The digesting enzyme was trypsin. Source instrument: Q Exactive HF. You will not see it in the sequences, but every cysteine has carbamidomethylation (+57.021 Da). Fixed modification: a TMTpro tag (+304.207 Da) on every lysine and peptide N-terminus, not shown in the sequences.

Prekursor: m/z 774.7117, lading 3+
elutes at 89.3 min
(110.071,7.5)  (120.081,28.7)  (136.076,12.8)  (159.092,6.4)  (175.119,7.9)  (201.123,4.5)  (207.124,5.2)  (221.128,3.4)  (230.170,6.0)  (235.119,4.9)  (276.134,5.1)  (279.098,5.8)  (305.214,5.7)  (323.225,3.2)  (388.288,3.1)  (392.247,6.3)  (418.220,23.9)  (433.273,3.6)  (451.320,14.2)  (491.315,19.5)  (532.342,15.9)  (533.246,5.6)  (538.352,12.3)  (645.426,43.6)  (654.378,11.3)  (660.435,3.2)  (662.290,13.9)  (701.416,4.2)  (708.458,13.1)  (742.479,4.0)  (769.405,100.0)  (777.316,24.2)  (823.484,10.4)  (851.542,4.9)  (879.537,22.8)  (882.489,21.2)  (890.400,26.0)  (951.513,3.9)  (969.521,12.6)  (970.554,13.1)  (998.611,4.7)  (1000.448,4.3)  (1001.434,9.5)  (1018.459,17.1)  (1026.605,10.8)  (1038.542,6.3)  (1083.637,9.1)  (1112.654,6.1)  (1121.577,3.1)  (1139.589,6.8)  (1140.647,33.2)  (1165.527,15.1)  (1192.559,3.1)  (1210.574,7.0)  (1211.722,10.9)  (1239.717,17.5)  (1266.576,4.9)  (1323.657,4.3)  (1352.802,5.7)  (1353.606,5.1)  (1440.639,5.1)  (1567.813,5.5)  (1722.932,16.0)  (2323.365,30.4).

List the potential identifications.
SVYDISSTFQIDEDGWR - 99%

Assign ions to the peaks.
120.081 immonium F
136.076 immonium Y
159.092 immonium W
175.119 y1
201.123 IS internal
276.134 FQ internal
279.098 YD internal
305.214 whole tag
392.247 b1
418.220 y3
491.315 b2
533.246 y4
654.378 b3
662.290 y5
769.405 b4
777.316 y6
882.489 b5
890.400 y7
951.513 b6-H2O
969.521 b6
1000.448 y8-H2O
1001.434 y8-NH3
1018.459 y8
1038.542 b7-H2O
1139.589 b8-H2O
1165.527 y9
1266.576 y10
1353.606 y11
1440.639 y12

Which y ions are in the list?
y1, y3, y4, y5, y6, y7, y8, y9, y10, y11 and y12.

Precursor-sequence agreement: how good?
Calc. m/z 774.7118, error -0.2 ppm.

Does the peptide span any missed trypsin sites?
Zero missed sites.